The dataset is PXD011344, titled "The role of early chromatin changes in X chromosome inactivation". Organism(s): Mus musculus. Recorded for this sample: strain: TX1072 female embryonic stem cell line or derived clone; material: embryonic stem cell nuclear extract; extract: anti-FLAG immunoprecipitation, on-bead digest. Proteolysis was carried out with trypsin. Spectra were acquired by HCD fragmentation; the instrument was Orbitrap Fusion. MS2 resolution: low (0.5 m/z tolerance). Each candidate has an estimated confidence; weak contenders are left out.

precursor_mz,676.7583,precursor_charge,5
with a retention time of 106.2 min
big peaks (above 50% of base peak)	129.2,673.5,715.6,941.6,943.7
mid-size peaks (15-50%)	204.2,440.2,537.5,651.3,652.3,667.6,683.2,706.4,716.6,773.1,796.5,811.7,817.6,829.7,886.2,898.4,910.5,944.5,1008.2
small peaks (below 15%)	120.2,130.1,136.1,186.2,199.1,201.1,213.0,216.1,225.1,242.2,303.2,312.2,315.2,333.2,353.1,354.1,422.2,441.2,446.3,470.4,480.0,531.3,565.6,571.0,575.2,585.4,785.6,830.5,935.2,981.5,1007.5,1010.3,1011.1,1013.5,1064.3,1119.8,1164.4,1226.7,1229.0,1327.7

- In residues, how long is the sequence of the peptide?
  A total of 30 residues.

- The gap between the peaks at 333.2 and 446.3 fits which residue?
  They sit 113.1 apart, and that matches leucine or isoleucine (L/I) (residue mass 113.1).

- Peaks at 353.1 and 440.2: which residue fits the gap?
  The interval measures 87.1 and matches serine (S), residue mass 87.0.

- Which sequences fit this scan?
  HSQSPDSGKESLLKDLLDTRELLEELLEGK [0.99]

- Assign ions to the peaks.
  129.2 (y1-H2O); 186.2 (y2-H2O); 204.2 (y2); 225.1 (b2); 315.2 (y3-H2O); 333.2 (y3); 353.1 (b3); 422.2 (b4-H2O); 440.2 (b4); 441.2 (b4 13C); 446.3 (y4); 537.5 (b5 or b15+++); 571.0 (b11++); 575.2 (b16+++); 651.3 (b18+++); 673.5 (prec-H2O^5); 715.6 (y12++); 773.1 (y13++); 796.5 (b8); 817.6 (y7); 829.7 (y14++); 886.2 (y15++); 898.4 (b24+++); 910.5 (y24+++); 941.6 (b25+++); 943.7 (y16++); 1007.5 (y17++); 1010.3 (y27+++); 1064.3 (y18++); 1164.4 (y20++); 1229.0 (y21++)